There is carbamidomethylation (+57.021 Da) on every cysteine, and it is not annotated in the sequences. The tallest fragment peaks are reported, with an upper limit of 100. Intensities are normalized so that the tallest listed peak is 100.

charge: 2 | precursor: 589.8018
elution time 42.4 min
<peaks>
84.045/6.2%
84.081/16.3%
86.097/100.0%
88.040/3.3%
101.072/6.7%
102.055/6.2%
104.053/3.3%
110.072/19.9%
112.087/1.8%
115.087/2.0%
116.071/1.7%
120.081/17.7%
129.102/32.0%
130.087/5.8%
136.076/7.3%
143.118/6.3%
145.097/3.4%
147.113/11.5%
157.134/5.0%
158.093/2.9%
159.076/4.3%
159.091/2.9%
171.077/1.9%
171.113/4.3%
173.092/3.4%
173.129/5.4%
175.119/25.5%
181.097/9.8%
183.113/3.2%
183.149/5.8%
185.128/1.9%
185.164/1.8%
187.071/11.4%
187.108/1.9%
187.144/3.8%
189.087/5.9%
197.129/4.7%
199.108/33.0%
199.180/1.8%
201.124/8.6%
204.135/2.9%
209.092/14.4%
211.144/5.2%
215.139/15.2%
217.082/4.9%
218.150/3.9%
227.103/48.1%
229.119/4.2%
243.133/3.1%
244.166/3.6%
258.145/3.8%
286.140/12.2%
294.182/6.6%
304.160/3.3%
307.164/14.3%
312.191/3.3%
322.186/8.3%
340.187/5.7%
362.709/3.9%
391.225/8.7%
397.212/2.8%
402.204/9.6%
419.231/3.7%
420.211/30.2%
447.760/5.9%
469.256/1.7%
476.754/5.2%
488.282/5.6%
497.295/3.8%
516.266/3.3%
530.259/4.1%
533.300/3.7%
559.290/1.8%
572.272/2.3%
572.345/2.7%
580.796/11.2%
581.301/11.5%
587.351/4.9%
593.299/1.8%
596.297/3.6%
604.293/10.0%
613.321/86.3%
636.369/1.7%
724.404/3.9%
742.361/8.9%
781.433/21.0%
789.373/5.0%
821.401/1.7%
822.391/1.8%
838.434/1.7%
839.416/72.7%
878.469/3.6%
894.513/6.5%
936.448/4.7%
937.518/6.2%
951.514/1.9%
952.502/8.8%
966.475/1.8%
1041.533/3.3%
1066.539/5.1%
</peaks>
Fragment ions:
84.05 imm E-18
86.10 imm L/I
102.06 a1
110.07 imm H
112.09 imm R-17
120.08 imm F
158.09 y1-17
175.12 y1
183.15 int(PL-28)
199.11 a2
209.09 b2-18
211.14 int(PL)
227.10 b2
307.16 y5(2+)
312.19 a3
322.19 y2
340.19 b3
419.23 b4-18
420.21 y7(2+)
476.75 y8(2+)
516.27 y4
580.80 precursor-18(2+)
581.30 precursor-18(2+) iso1
596.30 y5-17
613.32 y5
742.36 y6
821.40 y7-18
822.39 y7-17
839.42 y7
952.50 y8
Possible sequences:
1. EPLPEPGHFR | firm
Mods: none
Mass error: +0.9 ppm
Share of listed intensity explained: 60%
Cleavages seen: 7 of 9
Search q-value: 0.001
Order not shown by the fragments: E1-P2, G7-H8
Likely interfering peptide: GEVIGHVALER/2 at m/z 590.33, with b2 187.07, b3 286.14, y2 304.16, y4 488.28, y5 587.35, y7 781.43, y8 894.51

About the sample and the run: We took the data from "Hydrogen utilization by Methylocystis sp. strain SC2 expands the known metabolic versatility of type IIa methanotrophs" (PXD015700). Sampled organism(s): Methylocystis hydrogenophila. The enzyme used for digestion was trypsin. MS/MS acquired on Q Exactive.